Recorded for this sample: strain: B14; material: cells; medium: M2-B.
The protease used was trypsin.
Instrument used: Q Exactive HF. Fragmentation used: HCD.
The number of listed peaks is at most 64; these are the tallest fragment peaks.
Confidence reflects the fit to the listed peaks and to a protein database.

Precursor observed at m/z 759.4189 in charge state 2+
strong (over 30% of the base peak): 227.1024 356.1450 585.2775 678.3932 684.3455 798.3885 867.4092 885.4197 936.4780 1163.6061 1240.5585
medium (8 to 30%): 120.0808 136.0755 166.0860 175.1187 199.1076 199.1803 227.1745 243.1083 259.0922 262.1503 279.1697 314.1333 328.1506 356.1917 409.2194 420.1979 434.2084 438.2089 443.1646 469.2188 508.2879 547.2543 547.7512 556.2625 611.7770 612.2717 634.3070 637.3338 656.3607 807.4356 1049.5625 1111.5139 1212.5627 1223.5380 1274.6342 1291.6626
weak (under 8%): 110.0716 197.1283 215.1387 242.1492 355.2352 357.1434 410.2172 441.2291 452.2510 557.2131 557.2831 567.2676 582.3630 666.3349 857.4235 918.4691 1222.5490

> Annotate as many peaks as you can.
* 120.0808 = Imm-F
* 175.1187 = y1
* 199.1803 = a2
* 227.1745 = b2
* 262.1503 = y2
* 355.2352 = b3
* 356.1917 = internal LQN
* 409.2194 = y3
* 452.2510 = b4-NH3
* 508.2879 = y4
* 582.3630 = b5
* 637.3338 = y11-H2O 2+
* 678.3932 = y6
* 807.4356 = y7
* 918.4691 = y8-H2O
* 936.4780 = y8
* 1049.5625 = y9
* 1163.6061 = y10
* 1274.6342 = y11-NH3
* 1291.6626 = y11

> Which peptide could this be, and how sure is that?
LLQNIEEGIVFSR
Confidence: high
Likely also present: HGGSVFVNSPEEIF, 2+, precursor 759.86. Ions: y1 166.0860, y2 279.1697, b5 438.2089, b6 585.2775, y5 634.3070, b7 684.3455, b8 798.3885, b9 885.4197, b11 1111.5139, b12 1240.5585